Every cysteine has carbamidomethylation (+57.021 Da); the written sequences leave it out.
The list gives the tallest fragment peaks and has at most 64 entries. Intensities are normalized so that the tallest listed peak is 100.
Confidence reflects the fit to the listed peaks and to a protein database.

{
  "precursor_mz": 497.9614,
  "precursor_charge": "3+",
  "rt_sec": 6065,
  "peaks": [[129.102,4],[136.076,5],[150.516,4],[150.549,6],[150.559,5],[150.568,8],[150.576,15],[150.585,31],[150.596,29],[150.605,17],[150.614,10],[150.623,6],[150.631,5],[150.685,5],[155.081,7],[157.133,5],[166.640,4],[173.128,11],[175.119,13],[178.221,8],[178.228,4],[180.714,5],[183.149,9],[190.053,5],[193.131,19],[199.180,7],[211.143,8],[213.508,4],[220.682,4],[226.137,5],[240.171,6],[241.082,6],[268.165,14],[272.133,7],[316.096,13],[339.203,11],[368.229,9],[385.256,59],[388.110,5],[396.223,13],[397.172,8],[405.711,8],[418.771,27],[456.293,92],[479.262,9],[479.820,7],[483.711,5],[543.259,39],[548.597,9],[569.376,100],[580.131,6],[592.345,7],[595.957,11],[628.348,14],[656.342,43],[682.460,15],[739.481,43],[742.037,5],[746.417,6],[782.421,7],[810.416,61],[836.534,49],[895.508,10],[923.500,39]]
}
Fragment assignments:
175.119: y1 +R
385.256: y3 +PL
193.131: y3^2
456.293: y4 +A
569.376: y5 +L
682.460: y6 +L
739.481: y7 +G
836.534: y8 +P
418.771: y8^2
211.143: b2 +PL
339.203: b3 +Q
396.223: b4 +G
543.259: b5 +M[+15.9949]
656.342: b6 +L
810.416: b8 +PG
923.500: b9 +L
368.229: y3-NH3
479.262: b5-CH4SO
592.345: b6-CH4SO
746.417: b8-CH4SO
183.149: a2
628.348: a6
782.421: a8
895.508: a9
155.081: internal PG
268.165: internal LPG
Best candidate: PLQGM[+15.9949]LPGLLAPLR
Posterior probability: 99%
Runners-up: none found
Modifications: oxidation on M5
Elemental formula: C68H118N18O17S
Theoretical neutral mass: 1490.8643 Da
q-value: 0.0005
From protein: Collagen alpha-3(VI) chain (COL6A3, P12111)
Organism: Homo sapiens
Measured neutral mass: 1490.862 Da
Order not fixed by the main ion series: P1-L2, P12-L13

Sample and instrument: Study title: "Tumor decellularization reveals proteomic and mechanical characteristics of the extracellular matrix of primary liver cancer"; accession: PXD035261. Sample species: Homo sapiens. Digested with trypsin. The spectra come from Orbitrap Fusion Lumos, and fragmentation was by HCD.